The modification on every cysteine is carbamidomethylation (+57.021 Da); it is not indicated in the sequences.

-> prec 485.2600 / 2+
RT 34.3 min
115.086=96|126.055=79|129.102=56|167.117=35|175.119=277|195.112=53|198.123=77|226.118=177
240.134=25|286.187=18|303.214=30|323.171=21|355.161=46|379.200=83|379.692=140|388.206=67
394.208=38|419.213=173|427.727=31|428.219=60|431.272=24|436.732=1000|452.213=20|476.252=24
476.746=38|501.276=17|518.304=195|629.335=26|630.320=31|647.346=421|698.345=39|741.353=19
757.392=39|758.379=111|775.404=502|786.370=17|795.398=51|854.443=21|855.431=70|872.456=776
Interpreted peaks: 175.119 [y1], 303.214 [y2], 431.272 [y3], 518.304 [y4], 647.346 [y5], 775.404 [y6], 388.206 [y6²⁺], 872.456 [y7], 436.732 [y7²⁺], 195.112 [b2], 323.171 [b3], 452.213 [b4], 795.398 [b7], 286.187 [y2-NH3], 501.276 [y4-NH3], 629.335 [y5-H2O], 630.320 [y5-NH3], 757.392 [y6-H2O], 758.379 [y6-NH3], 379.200 [y6-H2O²⁺], 379.692 [y6-NH3²⁺], 854.443 [y7-H2O], 855.431 [y7-NH3], 427.727 [y7-H2O²⁺], 428.219 [y7-NH3²⁺], 167.117 [a2], 476.252 [parent-H2O²⁺], 476.746 [parent-NH3²⁺], 198.123 [internal-PQ-CO], 226.118 [internal-PQ], 355.161 [internal-PQE], 698.345 [internal-PQESQK]
Shortlist:
1. PPQESQKR: confident
Modified residues: none
Molecular formula: C40H68N14O14
Mass error: +1.5 ppm
Share of listed intensity explained: 90%
Backbone bonds with an ion: 7 of 7
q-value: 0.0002
Precursor neutral mass: 968.505 Da
Termini: one end was not made by the enzyme

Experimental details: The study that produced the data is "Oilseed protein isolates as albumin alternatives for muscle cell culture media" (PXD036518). Sample details: organism: Glycine max; material: soybean protein isolate; extract: alkaline extraction, acid precipitation, soluble at pH 7.2, ultrafiltration 3 kDa. Proteolysis: trypsin. The instrument was Orbitrap Exploris 480, and the fragmentation method was HCD.